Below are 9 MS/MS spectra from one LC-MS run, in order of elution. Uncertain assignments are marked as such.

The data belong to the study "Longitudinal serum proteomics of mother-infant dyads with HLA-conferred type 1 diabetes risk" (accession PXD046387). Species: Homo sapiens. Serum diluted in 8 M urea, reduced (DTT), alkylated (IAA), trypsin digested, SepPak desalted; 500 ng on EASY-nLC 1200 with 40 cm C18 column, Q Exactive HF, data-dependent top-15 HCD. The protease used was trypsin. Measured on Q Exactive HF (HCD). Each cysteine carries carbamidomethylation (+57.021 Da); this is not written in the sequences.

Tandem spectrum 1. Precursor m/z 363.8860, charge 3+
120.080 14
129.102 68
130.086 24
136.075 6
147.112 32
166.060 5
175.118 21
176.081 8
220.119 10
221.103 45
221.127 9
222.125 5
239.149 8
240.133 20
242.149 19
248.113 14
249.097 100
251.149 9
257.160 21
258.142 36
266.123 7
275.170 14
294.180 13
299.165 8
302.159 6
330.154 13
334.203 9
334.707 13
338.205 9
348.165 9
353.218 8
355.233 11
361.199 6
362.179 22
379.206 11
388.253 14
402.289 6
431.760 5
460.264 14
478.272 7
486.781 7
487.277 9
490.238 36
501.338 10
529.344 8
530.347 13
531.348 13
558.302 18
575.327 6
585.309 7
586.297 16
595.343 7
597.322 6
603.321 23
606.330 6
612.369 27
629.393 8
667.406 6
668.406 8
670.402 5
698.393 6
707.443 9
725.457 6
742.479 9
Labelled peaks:
* 147.112 = y1
* 275.170 = y2
* 388.253 = y3
* 501.338 = y4
* 612.369 = y5
* 725.457 = y6
* 431.760 = y7^2
* 478.272 = b4
* 129.102 = y1-H2O
* 130.086 = y1-NH3
* 257.160 = y2-H2O
* 258.142 = y2-NH3
* 595.343 = y5-NH3
* 487.277 = y8-NH3^2
* 348.165 = b3-NH3
* 460.264 = b4-H2O
* 338.205 = int IQ[Ammonia-loss]L
* 355.233 = int LLQ
* 362.179 = int HIQ[Ammonia-loss]
* 379.206 = int QHI
* 490.238 = int QHIQ[Ammonia-loss]
Possible sequences: {"VQHIQ[Ammonia-loss]LLQK": "leaning", "VQ[Ammonia-loss]HIQLLQK": "doubtful"}

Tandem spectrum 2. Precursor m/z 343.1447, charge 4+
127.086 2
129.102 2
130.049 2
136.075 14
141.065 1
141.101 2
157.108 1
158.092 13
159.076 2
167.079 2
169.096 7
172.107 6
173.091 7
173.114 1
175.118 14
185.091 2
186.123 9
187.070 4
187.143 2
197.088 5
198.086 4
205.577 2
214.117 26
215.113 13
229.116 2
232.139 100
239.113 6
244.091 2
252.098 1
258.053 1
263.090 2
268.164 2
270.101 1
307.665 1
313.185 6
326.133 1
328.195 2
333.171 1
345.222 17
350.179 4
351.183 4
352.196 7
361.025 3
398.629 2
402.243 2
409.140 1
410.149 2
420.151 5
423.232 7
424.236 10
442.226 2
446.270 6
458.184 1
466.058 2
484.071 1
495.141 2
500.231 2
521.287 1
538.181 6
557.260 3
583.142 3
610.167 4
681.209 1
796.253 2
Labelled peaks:
* 175.118 = y1
* 232.139 = y2
* 345.222 = y3
* 173.114 = y3^2
* 446.270 = y4
* 214.117 = b2
* 313.185 = b3
* 442.226 = b4
* 610.167 = b5
* 157.108 = y1-H2O
* 158.092 = y1-NH3
* 215.113 = y2-NH3
* 328.195 = y3-NH3
* 307.665 = y6-H2O^2
* 197.088 = b2-NH3
* 186.123 = a2
* 159.076 = int GE-CO
* 187.070 = int GE
* 229.116 = int VE
* 244.091 = int GGE
Possible sequences: {"VNVEDAGGETLGR plus an iron(III) ion in place of three protons (+52.911 Da), site not determined": "fairly confident"}

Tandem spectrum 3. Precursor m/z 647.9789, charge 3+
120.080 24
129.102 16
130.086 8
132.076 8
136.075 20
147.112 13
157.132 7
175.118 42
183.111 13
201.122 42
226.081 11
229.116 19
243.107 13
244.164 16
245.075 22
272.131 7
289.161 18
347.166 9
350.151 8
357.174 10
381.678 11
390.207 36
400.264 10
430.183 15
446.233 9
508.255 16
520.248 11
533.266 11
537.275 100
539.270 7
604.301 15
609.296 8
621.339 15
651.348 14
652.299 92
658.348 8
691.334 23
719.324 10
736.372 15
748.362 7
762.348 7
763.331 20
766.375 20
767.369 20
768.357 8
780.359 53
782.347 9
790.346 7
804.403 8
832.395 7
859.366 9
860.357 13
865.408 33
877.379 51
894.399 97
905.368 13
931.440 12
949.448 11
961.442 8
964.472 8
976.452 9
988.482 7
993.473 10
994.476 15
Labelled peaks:
* 175.118 = y1
* 289.161 = y2
* 390.207 = y3
* 537.275 = y4
* 652.299 = y5
* 780.359 = y6
* 894.399 = y7
* 993.473 = y8
* 949.448 = b7
* 272.131 = y2-NH3
* 520.248 = y4-NH3
* 762.348 = y6-H2O
* 763.331 = y6-NH3
* 381.678 = y6-H2O^2
* 877.379 = y7-NH3
* 931.440 = b7-H2O
* 201.122 = int ID-CO
* 229.116 = int ID
* 243.107 = int NQ
* 245.075 = int DE
* 120.080 = imm(F)
Possible sequences: {"MK[Hex]GLIDEVNQDFTNR": "fairly confident"}

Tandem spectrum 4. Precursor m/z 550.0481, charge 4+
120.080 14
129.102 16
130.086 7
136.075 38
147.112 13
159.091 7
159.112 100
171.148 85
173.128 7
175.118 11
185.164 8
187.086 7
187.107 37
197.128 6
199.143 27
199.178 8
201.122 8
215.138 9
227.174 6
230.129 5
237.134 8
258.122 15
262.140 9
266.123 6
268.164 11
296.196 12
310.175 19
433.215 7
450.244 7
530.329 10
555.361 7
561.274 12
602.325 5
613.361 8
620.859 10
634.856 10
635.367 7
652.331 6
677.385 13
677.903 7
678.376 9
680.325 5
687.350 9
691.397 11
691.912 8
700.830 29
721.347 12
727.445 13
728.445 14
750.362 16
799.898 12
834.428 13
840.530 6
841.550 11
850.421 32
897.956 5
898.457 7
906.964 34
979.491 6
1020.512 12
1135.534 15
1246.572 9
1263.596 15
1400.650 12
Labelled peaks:
* 147.112 = y1
* 310.175 = y2
* 721.347 = y6
* 834.428 = y7
* 1020.512 = y8
* 1135.534 = y9
* 1263.596 = y10
* 1400.650 = y11
* 700.830 = y11^2
* 750.362 = y12^2
* 799.898 = y13^2
* 850.421 = y14^2
* 906.964 = y15^2
* 199.143 = b2
* 129.102 = y1-H2O
* 130.086 = y1-NH3
* 1246.572 = y10-NH3
* 897.956 = y15-H2O^2
* 898.457 = y15-NH3^2
* 268.164 = b3-H2O
* 171.148 = a2
* 159.112 = int VS-CO
* 173.128 = int TV-CO
* 187.107 = int VS
* 197.128 = int LT-H2O
* 201.122 = int TV
* 215.138 = int LT
* 237.134 = int VH
* 266.123 = int HQ
* 136.075 = imm(Y)
* 159.091 = imm(W)
Possible sequences: {"VVSVLTVVHQDWLN[Ammonia-loss]GKEYK": "leaning"}

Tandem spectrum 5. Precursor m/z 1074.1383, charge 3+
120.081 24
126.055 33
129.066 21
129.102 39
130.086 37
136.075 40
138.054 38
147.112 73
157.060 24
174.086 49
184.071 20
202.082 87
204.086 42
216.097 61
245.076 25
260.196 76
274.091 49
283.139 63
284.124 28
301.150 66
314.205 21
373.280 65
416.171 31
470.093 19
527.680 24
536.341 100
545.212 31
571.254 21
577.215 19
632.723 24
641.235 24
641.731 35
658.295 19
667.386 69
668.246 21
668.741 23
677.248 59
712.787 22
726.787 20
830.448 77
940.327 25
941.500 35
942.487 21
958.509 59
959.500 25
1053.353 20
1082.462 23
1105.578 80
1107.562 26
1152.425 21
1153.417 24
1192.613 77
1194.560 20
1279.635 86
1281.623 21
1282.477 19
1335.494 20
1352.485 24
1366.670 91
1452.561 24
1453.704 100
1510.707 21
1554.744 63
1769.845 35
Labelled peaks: none
Possible sequences: unknown

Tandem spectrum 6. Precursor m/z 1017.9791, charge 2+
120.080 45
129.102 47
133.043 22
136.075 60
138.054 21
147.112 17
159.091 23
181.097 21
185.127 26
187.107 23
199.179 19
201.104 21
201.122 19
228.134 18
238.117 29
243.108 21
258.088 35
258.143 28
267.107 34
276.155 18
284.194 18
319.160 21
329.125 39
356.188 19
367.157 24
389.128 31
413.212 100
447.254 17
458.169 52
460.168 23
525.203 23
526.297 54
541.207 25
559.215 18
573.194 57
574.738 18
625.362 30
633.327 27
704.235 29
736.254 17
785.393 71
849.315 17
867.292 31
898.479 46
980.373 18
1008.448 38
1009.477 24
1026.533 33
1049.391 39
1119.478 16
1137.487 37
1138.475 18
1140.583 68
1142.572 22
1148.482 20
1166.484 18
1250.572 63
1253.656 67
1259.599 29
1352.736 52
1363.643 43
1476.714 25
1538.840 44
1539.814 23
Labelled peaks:
* 147.112 = y1
* 319.160 = y3
* 447.254 = y4
* 633.327 = y5
* 1008.448 = y8
* 1137.487 = y9
* 1250.572 = y10
* 1363.643 = y11
* 1476.714 = y12
* 329.125 = b3
* 559.215 = b5
* 785.393 = b7
* 898.479 = b8
* 129.102 = y1-H2O
* 1119.478 = y9-H2O
* 541.207 = b5-H2O
* 1009.477 = parent-NH3^2
* 159.091 = imm(W)
Possible sequences: {"[Carbamyl]-MGPTELLIEMEDWKGDK": "leaning"}

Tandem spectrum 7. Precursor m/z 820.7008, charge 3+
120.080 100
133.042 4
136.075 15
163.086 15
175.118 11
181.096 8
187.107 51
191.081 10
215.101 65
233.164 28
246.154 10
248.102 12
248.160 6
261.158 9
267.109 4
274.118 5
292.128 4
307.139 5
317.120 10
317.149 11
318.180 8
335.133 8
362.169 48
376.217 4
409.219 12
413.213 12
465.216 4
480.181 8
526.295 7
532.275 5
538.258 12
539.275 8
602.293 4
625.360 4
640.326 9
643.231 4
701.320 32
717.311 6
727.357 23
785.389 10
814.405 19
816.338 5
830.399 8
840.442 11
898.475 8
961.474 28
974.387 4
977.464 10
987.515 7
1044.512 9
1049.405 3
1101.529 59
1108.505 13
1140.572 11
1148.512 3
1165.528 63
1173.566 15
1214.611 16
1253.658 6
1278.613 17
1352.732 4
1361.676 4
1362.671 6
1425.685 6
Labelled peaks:
* 248.160 = y2
* 376.217 = y3
* 539.275 = y4
* 640.326 = y5
* 727.357 = y6
* 840.442 = y7
* 987.515 = y8
* 1173.566 = y10
* 191.081 = b1
* 248.102 = b2
* 335.133 = b3
* 317.120 = b3-H2O
* 480.181 = b4-H2O
* 163.086 = a1
* 307.139 = a3
* 120.080 = imm(F)
* 133.042 = imm(C(cam))
* 136.075 = imm(Y)
Possible sequences: {"[Carbamyl]-FGSYCPTTCGIADFLSTYQTK": "fairly confident"}

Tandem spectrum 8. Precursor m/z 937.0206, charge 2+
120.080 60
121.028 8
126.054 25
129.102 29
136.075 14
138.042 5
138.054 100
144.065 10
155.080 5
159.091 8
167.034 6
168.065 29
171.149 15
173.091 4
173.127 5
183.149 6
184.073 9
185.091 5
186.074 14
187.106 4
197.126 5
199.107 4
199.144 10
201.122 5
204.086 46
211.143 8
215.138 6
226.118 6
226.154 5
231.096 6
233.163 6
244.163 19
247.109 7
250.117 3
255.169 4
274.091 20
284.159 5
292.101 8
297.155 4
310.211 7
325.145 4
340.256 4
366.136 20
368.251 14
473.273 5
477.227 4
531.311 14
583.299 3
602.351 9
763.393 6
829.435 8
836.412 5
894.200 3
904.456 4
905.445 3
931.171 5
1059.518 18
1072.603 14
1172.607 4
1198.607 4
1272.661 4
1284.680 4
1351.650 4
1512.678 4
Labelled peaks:
* 477.227 = y5
* 1059.518 = y11
* 1172.607 = y12
* 255.169 = b2
* 368.251 = b3
* 531.311 = b4
* 602.351 = b5
* 129.102 = y1-H2O
* 201.122 = y2-NH3
* 340.256 = a3
* 136.075 = imm(Y)
Possible sequences: {"[Formyl]-LLIYAVLPTGDVIGDSAK": "tentative"}

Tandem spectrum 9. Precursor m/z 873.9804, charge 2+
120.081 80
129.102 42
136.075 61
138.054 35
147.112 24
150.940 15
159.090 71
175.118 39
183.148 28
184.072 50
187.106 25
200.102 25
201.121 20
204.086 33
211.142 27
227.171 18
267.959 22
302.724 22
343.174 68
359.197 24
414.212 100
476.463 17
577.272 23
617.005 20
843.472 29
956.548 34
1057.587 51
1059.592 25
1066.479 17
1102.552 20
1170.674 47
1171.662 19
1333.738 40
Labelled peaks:
* 175.118 = y1
* 843.472 = y7
* 956.548 = y8
* 1057.587 = y9
* 1170.674 = y10
* 1333.738 = y11
* 343.174 = b2
* 414.212 = b3
* 577.272 = b4
* 129.102 = a1
* 136.075 = imm(Y)
* 159.090 = imm(W)
Possible sequences: {"[Carbamyl]-LWAYLTINQLLAER": "fairly confident"}